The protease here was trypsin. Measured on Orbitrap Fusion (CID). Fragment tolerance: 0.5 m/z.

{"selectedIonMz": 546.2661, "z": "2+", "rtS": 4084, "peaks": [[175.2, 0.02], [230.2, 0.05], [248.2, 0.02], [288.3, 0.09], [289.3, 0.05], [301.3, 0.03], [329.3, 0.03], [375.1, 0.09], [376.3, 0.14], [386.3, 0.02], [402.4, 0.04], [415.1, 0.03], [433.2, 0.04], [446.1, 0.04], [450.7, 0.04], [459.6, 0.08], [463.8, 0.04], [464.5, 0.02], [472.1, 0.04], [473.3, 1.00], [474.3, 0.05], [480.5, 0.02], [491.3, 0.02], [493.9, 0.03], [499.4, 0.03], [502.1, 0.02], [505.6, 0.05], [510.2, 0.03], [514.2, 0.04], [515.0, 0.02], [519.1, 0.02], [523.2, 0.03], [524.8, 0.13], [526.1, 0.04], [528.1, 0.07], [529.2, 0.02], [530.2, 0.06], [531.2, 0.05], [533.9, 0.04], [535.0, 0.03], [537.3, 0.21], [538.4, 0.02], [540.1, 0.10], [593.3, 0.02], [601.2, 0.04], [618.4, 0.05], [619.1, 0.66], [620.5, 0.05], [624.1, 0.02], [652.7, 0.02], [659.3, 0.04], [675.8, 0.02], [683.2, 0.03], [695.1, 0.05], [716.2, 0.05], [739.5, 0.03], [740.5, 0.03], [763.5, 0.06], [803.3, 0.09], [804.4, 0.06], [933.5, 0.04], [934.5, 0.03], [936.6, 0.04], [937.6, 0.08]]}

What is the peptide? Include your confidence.
1. [Acetyl]-MDSGDAPK[TMT6plex]: confident, 99%

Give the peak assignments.
y1	376.3
b4-H2O	415.1
b4	433.2
y2	473.3
y2 13C	474.3
b5-H2O	530.2
p-H2O^2+	537.3
b6-H2O	601.2
b6	619.1
y4	659.3
b7	716.2
y6	803.3
y6 13C	804.4

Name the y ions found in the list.
y1, y2, y4 and y6.

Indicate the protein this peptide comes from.
Ribosome biogenesis protein BMS1 (PAPYR_7840, A0ABQ8UEF3), residues 1 to 8.

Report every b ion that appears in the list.
b4, b6 and b7.